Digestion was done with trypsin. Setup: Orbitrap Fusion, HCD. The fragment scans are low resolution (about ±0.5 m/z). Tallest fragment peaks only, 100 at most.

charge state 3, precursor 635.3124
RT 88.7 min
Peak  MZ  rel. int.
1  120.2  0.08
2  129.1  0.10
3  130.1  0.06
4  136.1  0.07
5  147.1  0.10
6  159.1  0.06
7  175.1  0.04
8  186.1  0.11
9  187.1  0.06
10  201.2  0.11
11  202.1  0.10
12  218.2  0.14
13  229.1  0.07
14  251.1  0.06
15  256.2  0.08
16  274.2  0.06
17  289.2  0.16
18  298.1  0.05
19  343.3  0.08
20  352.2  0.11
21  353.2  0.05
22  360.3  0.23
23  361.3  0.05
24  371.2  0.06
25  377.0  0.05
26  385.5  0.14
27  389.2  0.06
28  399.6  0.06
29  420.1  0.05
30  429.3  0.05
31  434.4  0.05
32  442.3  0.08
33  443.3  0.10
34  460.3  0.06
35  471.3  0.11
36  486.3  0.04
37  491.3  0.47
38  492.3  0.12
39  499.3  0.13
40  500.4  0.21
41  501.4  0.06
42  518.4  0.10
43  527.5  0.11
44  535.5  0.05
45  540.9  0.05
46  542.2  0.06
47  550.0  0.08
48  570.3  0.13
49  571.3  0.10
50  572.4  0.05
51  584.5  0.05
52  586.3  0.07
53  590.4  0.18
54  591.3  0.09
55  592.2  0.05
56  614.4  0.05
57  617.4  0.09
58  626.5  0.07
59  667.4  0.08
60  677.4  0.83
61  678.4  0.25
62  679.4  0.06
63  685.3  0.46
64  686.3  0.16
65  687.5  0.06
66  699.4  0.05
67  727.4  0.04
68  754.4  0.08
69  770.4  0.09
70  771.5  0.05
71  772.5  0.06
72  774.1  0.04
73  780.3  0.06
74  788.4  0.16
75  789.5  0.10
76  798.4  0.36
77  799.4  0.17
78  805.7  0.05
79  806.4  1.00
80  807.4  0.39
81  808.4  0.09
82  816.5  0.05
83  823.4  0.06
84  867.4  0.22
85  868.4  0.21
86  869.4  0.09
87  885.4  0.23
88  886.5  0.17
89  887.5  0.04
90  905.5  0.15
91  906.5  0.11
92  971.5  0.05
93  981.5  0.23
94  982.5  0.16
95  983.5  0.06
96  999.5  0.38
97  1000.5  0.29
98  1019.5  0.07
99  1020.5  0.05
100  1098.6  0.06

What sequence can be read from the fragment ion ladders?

A neutral mass of 1902.915 Da follows from the precursor at m/z 635.3124 with charge 3+.

For the y series, read from the C-terminus and start from water plus a proton (19.018):
y1 147.1: +128.1 = K/Q
y2 218.2: +71.1 = A
y3 289.2: +71.0 = A
y4 360.3: +71.1 = A
y5 491.3: +131.0 = M
y6 590.4: +99.1 = V
y7 677.4: +87.0 = S
y8 806.4: +129.0 = E
y9 905.5: +99.1 = V
y10 1019.5: +114.0 = N
Step from the final y ion to the whole peptide (MH+): 884.4 = residues left unassigned

b-ion ladder, read starting at the N-terminus, from a single proton (1.007):
b? 352.2: +351.2 = residues left unassigned
b? 499.3: +147.1 = F
b? 570.3: +71.0 = A
b? 685.3: +115.0 = D
b? 798.4: +113.1 = L/I
b? 885.4: +87.0 = S
b? 999.5: +114.1 = N
b? 1098.6: +99.1 = V

Partial sequence: <gap 351.2>FADLSNVESVMAAA(K/Q). Read L as L or I.

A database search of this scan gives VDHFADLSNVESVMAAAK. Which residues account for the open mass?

VDH weighs 351.154, for the gap of 351.2.
Total: 1902.915 Da calculated, 1902.915 Da from the precursor.

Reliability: firm, 99%
Explained peaks: 147.1 [y1], 218.2 [y2], 289.2 [y3], 360.3 [y4], 491.3 [y5], 590.4 [y6], 677.4 [y7], 806.4 [y8], 905.5 [y9], 1019.5 [y10], 352.2 [b3], 499.3 [b4], 570.3 [b5], 685.3 [b6], 798.4 [b7], 885.4 [b8], 443.3 [b8++], 999.5 [b9], 500.4 [b9++], 1098.6 [b10], 550.0 [b10++], 614.4 [b11++], 129.1 [y1-H2O], 201.2 [y2-NH3], 788.4 [y8-H2O], 867.4 [b8-H2O], 981.5 [b9-H2O], 471.3 [a4], 770.4 [a7], 343.3 [y4-NH3 or b6++], 120.2 [imm(F)], 361.3 [y4 M+1], 492.3 [y5 M+1], 591.3 [y6 M+1], 678.4 [y7 M+1], 686.3 [b6 M+1], 789.5 [y8-H2O M+1], 799.4 [b7 M+1], 807.4 [y8 M+1], 886.5 [b8 M+1], 982.5 [b9-H2O M+1], 1000.5 [b9 M+1], 1020.5 [y10 M+1]